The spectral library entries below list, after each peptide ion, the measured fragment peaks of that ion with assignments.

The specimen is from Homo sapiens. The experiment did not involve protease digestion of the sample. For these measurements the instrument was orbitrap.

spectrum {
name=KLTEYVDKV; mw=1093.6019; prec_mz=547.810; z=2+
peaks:
84.08[659] immonium K-NH3
86.10[66] immonium L/I
101.11[47] a1
110.07[73]
118.09[34] y1
120.08[60]
129.10[999]
136.08[61] immonium Y
147.11[21]
183.15[16]
197.17[68]
209.09[22]
214.19[22] a2
215.14[17]
224.18[33] b2-H2O
225.16[25] b2-NH3
226.12[162]
229.16[23] y2-NH3
231.10[47]
235.14[18]
242.19[58] b2
244.13[120]
246.18[115] y2
326.17[20]
343.20[21] y3-H2O
344.18[27] y3-NH3
361.21[91] y3
378.17[35] internal-YVD
394.16[99] internal-TEY
460.28[30] y4
472.28[19] b4
475.22[16]
489.76[24]
493.23[37] internal-TEYV
498.28[82]
506.26[17] internal-YVDK
507.24[20] internal-LTEY
519.34[18]
525.27[20]
538.81[38] precursor-H2O(2+)
539.30[57] precursor-NH3(2+)
605.34[16]
606.32[16]
607.35[35] a5
608.26[28]
617.33[21] b5-H2O
618.32[19] b5-NH3
623.34[58] y5
635.34[56] b5
704.41[20]
706.42[34] a6
716.39[25] b6-H2O
734.41[70] b6
752.38[25] y6
754.37[17]
831.42[28] b7-H2O
835.42[28] y7-H2O
849.44[114] b7
853.43[153] y7
867.44[21]
966.52[45] y8
977.54[17] b8
1041.56[32]
1059.57[50]
}
Match probability: 99%